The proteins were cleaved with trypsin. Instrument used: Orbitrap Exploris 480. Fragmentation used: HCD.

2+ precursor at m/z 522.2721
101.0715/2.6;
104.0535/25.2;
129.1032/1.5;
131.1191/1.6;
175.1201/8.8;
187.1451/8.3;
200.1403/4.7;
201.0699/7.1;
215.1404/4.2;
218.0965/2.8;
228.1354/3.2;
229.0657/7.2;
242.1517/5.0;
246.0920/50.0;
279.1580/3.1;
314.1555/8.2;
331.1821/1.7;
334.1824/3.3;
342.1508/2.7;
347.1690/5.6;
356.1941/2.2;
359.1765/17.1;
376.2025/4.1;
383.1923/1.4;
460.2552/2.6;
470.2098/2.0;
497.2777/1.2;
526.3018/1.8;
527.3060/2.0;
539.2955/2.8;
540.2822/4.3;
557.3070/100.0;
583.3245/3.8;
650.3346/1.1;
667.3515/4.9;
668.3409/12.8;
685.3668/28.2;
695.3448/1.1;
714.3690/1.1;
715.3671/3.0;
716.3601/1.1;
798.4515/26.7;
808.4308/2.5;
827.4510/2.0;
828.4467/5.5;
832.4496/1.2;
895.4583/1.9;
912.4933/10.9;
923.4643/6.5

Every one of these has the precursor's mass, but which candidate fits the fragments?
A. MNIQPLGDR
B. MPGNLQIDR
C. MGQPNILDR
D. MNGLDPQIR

Option A.

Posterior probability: 99%
Peak identities:
immonium Q: 101.0715
immonium M: 104.0535
y1: 175.1201
int NI-CO: 200.1403
a2: 218.0965
int NI: 228.1354
b2-NH3: 229.0657
int IQ: 242.1517
b2: 246.0920
y5²⁺: 279.1580
a3: 331.1821
y6-H2O²⁺: 334.1824
b3-NH3: 342.1508
y3: 347.1690
int NIQ: 356.1941
b3: 359.1765
int PLGD: 383.1923
y4: 460.2552
b4-NH3: 470.2098
y5-H2O: 539.2955
y5-NH3: 540.2822
y5: 557.3070
y6-H2O: 667.3515
y6-NH3: 668.3409
y6: 685.3668
y7: 798.4515
y8: 912.4933
Likely interfering peptide: TILMGPPGAGK (2+, m/z 521.29): b2 215.1404, y6 526.3018, y7 583.3245, y8 714.3690, y9 827.4510